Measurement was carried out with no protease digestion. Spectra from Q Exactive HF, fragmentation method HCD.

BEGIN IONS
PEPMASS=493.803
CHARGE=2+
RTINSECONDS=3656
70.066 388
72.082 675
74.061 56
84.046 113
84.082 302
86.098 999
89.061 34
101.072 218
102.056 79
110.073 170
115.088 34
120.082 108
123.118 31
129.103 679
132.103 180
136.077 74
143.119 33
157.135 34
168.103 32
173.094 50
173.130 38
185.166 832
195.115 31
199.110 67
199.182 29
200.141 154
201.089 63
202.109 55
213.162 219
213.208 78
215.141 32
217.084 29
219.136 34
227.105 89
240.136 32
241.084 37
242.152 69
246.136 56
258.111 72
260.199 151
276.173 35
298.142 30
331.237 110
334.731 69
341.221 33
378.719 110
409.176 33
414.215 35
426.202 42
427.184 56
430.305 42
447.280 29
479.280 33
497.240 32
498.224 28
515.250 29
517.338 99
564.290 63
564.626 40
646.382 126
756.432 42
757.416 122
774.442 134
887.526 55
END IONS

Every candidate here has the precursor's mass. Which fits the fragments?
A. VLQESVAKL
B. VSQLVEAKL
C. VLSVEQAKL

Selected: A, VLQESVAKL. Matched b and y ions by option: 10 for A, 4 for B and 6 for C.

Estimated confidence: almost certain
What each peak is:
72.082	imm V
84.046	imm E-H2O
84.082	imm K-NH3
86.098	imm L/I
101.072	imm Q
102.056	imm E
132.103	y1
185.166	a2
200.141	internal AK
213.162	b2
217.084	internal ES
242.152	internal LQ
258.111	internal QE
260.199	y2
331.237	y3
341.221	b3
378.719	y7-H2O 2+
430.305	y4
517.338	y5
646.382	y6
756.432	y7-H2O
757.416	y7-NH3
774.442	y7
887.526	y8